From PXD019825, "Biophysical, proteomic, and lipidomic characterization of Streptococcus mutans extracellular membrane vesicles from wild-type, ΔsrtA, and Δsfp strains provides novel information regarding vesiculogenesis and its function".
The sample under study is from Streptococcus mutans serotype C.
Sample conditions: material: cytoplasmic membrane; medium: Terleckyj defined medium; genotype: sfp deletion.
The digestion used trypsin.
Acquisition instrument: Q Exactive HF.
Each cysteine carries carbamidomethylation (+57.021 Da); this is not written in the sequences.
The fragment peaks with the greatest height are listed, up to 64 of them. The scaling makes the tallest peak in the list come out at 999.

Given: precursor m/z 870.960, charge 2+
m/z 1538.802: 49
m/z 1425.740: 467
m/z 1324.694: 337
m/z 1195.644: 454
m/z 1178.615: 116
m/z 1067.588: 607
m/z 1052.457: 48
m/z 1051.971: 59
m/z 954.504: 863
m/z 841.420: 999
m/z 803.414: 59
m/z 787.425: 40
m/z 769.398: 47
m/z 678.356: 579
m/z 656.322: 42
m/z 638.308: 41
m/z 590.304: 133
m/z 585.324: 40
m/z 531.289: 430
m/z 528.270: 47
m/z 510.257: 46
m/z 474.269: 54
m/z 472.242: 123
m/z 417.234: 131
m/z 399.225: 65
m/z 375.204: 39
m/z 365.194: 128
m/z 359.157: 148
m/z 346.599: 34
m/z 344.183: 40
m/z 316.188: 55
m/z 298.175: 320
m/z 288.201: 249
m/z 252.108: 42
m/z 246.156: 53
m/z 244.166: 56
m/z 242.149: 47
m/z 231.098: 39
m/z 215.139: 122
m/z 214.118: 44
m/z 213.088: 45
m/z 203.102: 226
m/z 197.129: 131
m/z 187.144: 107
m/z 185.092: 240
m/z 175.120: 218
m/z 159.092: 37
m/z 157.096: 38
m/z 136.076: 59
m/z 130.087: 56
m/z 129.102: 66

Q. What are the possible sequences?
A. TTITEQLLYFGGEIR
Confidence: 99%

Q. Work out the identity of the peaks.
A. y1+ 175.120 | y2+ 288.201 | y4+ 474.269 | y5+ 531.289 | y6+ 678.356 | y7+ 841.420 | y8+ 954.504 | y9+ 1067.588 | y10+ 1195.644 | y12+ 1425.740 | y13+ 1538.802 | b2+ 203.102 | b3+ 316.188 | b4+ 417.234 | b7+ 787.425 | b12+ 1324.694 | y10-NH3+ 1178.615 | b2-H2O+ 185.092 | b3-H2O+ 298.175 | b4-H2O+ 399.225 | b5-H2O+ 528.270 | b6-H2O+ 656.322 | int(TI-CO) 187.144 | int(TI-H2O) 197.129 | int(TE-H2O) 213.088 | int(TI) 215.139 | int(TE) 231.098 | int(QL) 242.149 | int(ITE) 344.183 | int(TEQ) 359.157 | int(ITEQ) 472.242 | Y immonium 136.076

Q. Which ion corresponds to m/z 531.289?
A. m/z 531.289 is y5+: the last 5 residues (GGEIR), charge 1+.

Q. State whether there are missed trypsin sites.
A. Count: 0.

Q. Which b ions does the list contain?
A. b2, b3, b4, b7 and b12.

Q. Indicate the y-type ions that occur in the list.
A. y1, y2, y4, y5, y6, y7, y8, y9, y10, y12 and y13.